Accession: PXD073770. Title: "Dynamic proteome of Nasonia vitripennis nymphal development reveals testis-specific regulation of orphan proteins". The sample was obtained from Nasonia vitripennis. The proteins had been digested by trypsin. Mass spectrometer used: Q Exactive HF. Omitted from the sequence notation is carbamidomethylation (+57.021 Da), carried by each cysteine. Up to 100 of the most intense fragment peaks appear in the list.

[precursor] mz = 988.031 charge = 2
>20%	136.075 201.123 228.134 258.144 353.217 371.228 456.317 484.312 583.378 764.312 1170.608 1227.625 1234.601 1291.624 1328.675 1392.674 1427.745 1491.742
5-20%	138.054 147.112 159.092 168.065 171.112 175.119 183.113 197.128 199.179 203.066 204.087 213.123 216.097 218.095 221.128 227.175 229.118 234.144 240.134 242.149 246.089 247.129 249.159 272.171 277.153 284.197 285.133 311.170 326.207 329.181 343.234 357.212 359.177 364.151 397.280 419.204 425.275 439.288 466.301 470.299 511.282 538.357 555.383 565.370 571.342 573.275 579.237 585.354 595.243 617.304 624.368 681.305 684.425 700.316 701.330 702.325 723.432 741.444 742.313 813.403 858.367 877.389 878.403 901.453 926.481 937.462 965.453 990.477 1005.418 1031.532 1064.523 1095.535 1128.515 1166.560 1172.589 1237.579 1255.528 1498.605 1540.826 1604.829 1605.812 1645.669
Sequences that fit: {"SGLLLVTGPFLINACPM[Oxidation]R": "firm"}
Modifications: oxidation on M17
Backbone bonds with an ion: 12 of 17
Protein match: Large ribosomal subunit protein eL6 (A0A7M7QWL5)
Measured neutral mass: 1974.047 Da
What each peak is:
mz,ion
171.112,int GL
175.119,y1
183.113,int VT-H2O
199.179,int LL-CO
201.123,int VT
227.175,int LL
228.134,int IN
240.134,b3-H2O
258.144,b3
284.197,int GLL
343.234,a4
353.217,b4-H2O
371.228,b4
397.280,int GLLL
419.204,y3
456.317,a5
466.301,b5-H2O
484.312,b5
555.383,a6
565.370,b6-H2O
579.237,y4
583.378,b6
684.425,b7
700.316,y6-CH4SO
723.432,b8-H2O
741.444,b8
764.312,y6
813.403,y7-CH4SO
877.389,y7
926.481,y8-CH4SO
990.477,y8
1170.608,y10-CH4SO
1227.625,y11-CH4SO
1234.601,y10
1291.624,y11
1328.675,y12-CH4SO
1392.674,y12
1427.745,y13-CH4SO
1491.742,y13
1540.826,y14-CH4SO
1604.829,y14